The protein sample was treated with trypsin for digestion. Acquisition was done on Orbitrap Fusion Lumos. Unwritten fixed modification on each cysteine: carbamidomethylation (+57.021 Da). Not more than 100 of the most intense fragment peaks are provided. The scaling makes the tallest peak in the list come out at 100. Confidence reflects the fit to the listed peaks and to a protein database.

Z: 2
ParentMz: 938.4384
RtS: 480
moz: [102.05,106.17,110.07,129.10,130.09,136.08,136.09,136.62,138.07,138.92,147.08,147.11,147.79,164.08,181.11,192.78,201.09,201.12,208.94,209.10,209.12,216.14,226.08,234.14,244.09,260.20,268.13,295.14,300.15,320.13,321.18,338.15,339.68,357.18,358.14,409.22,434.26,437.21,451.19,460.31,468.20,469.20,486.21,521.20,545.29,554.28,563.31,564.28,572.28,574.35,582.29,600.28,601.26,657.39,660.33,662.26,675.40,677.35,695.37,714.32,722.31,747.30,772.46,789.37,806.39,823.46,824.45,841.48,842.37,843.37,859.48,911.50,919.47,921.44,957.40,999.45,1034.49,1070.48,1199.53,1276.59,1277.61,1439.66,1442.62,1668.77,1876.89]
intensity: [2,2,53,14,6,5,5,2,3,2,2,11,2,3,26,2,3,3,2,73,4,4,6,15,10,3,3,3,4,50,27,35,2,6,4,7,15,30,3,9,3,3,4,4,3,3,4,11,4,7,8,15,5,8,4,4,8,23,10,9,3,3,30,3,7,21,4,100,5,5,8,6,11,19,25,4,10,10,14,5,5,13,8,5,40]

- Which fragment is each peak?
  * 102.05 = Imm-E
* 110.07 = Imm-H
* 129.10 = y1-H2O
* 130.09 = y1-NH3
* 136.08 = Imm-Y
* 147.11 = y1
* 181.11 = a2
* 201.09 = internal AE
* 201.12 = internal LS
* 209.10 = b2
* 216.14 = y2-H2O
* 234.14 = y2
* 244.09 = internal QD
* 300.15 = internal AEV
* 320.13 = b3-H2O
* 321.18 = y3
* 338.15 = b3
* 357.18 = internal QDL
* 358.14 = internal NQD
* 409.22 = a4
* 434.26 = y4
* 437.21 = b4
* 521.20 = internal YNQD
* 545.29 = y5-H2O
* 563.31 = y5
* 572.28 = a5
* 600.28 = b5
* 660.33 = y6-NH3
* 677.35 = y6
* 714.32 = b6
* 789.37 = y7-NH3
* 806.39 = y7
* 842.37 = b7
* 843.37 = b7 M+1
* 919.47 = y8
* 957.40 = b8
* 1034.49 = y9
* 1070.48 = b9
* 1199.53 = b10
* 1276.59 = y11
* 1439.66 = y12
* 1442.62 = b12

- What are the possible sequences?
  {"HAEVYNQDLENELSSK": 0.99}